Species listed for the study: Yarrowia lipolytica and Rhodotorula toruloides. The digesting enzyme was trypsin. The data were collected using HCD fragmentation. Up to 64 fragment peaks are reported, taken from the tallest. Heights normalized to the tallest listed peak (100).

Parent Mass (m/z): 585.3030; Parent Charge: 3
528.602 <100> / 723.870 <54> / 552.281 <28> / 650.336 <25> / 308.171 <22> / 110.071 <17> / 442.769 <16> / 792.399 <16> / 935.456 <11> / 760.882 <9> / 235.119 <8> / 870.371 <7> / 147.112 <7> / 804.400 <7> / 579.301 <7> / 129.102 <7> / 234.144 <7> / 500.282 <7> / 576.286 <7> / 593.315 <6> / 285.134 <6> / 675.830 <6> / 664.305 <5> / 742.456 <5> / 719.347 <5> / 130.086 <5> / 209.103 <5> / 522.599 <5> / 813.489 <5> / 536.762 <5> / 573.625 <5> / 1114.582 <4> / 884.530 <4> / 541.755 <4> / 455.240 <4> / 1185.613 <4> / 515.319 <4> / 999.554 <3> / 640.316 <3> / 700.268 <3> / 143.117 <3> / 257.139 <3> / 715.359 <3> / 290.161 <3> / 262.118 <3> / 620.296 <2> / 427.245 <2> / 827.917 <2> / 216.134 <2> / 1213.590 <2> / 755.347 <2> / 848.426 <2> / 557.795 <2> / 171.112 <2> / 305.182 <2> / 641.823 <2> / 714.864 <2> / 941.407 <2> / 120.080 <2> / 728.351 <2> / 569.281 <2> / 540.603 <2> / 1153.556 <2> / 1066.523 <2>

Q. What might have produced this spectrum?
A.
- VAHFNADDAAARPLASK, probability 99%

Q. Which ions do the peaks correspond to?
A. 110.07: imm. H, 120.08: imm. F, 129.10: y1-H2O, 130.09: y1-NH3, 143.12: a2, 147.11: y1, 171.11: b2, 209.10: internal AH, 216.13: y2-H2O, 234.14: y2, 257.14: internal HF-CO, 262.12: internal FN, 285.13: internal HF, 290.16: b3-H2O, 305.18: y3, 308.17: b3, 427.25: a4, 442.77: y9²⁺, 455.24: b4, 500.28: y10²⁺, 515.32: y5, 528.60: y15³⁺, 552.28: y16³⁺, 557.80: y11²⁺, 569.28: b5, 579.30: precursor-H2O³⁺, 593.32: y12²⁺, 620.30: b12²⁺, 640.32: b6, 641.82: y13-NH3²⁺, 650.34: y13²⁺, 714.86: y14-H2O²⁺, 715.36: y14-NH3²⁺, 723.87: y14²⁺, 742.46: y7, 755.35: b7, 760.88: b15²⁺, 792.40: y15²⁺, 804.40: b16²⁺, 813.49: y8, 827.92: y16²⁺, 870.37: b8, 884.53: y9, 941.41: b9, 999.55: y10, 1114.58: y11, 1185.61: y12